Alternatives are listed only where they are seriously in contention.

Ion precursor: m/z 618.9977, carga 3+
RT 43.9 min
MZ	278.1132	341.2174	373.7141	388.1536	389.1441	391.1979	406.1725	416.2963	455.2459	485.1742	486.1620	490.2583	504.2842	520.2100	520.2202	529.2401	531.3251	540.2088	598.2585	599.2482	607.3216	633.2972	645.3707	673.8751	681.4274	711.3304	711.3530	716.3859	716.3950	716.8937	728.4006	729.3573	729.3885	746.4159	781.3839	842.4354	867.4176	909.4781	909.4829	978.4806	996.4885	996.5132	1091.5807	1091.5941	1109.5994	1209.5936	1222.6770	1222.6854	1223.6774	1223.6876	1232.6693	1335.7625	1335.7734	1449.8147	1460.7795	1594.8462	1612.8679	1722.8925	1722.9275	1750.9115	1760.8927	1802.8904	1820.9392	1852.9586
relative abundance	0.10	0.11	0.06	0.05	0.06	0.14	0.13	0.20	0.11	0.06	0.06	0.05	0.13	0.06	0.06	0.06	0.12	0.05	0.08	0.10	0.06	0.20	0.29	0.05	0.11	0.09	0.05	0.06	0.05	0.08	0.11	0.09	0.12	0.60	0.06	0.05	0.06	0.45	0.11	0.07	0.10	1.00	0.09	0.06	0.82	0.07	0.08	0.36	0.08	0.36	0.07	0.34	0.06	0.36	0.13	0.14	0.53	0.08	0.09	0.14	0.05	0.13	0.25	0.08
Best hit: NQYNILLSYTNDIRK, toss-up; NQYNLLLSYTNDIRK, toss-up
Leucine and isoleucine cannot be told apart here.
Identified fragments (best match):
- y3, 416.30
- y4, 531.33
- y5, 645.37
- y6, 746.42
- y6(2+), 373.71
- y7, 909.48
- y7(2+), 455.25
- y8, 996.51
- y9, 1109.60
- y10, 1222.68
- y11, 1335.76
- y12, 1449.81
- y13, 1612.87
- b3, 406.17
- b4, 520.21
- b5, 633.30
- y6-H2O, 728.40
- y6-NH3, 729.39
- y9-H2O, 1091.58
- y12-H2O(2+), 716.40
- y12-NH3(2+), 716.89
- y13-H2O, 1594.85
- y14-H2O, 1722.93
- b3-NH3, 389.14
- b6-NH3, 729.36
- b7-NH3, 842.44
- int(YN), 278.11
- int(NIL), 341.22
- int(YNI), 391.20
- int(YNIL), 504.28
- y10 iso1, 1223.68

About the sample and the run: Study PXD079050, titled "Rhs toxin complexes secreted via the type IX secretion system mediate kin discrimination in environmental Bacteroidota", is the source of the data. In terms of species, the sample is from Chryseobacterium nematophagum. The sample: material: culture supernatant (secreted proteins); time: overnight culture; extract: TCA precipitation. Proteolysis: trypsin. Instrument for these spectra: timsTOF HT.